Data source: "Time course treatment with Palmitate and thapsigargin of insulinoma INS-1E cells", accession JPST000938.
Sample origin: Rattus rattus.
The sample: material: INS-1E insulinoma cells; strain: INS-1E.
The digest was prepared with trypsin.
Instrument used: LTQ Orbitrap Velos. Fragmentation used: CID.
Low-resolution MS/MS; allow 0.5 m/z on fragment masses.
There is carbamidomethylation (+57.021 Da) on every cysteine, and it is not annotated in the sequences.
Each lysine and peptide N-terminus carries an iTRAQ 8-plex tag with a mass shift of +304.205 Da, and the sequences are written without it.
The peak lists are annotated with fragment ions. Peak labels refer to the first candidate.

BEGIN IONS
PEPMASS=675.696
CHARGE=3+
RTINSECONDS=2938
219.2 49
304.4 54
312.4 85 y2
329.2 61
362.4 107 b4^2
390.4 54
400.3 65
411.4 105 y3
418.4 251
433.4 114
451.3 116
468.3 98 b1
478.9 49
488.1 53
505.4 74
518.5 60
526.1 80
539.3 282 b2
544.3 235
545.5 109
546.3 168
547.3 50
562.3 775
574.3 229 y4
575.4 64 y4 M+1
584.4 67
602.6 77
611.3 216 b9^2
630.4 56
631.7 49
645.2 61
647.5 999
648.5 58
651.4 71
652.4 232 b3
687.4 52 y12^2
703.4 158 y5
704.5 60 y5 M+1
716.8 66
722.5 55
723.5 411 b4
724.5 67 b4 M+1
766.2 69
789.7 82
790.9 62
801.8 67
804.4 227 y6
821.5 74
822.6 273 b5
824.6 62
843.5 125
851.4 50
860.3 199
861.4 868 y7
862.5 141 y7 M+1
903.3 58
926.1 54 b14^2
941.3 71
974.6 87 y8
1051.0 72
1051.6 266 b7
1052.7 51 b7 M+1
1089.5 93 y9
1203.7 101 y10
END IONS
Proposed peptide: YAIAVNDLGTEYVHR - 99%
Mods: only the fixed ones
Elemental formula: C84[13C]7H141N24[15N]O27
Theoretical neutral mass: 2024.0634 Da
Explained intensity: 47%
Source protein: Glutaminase kidney isoform, mitochondrial (Gls, P13264)
Position in protein: 298-312
Neutral mass: 2024.066 Da
Residues the ladder does not order: none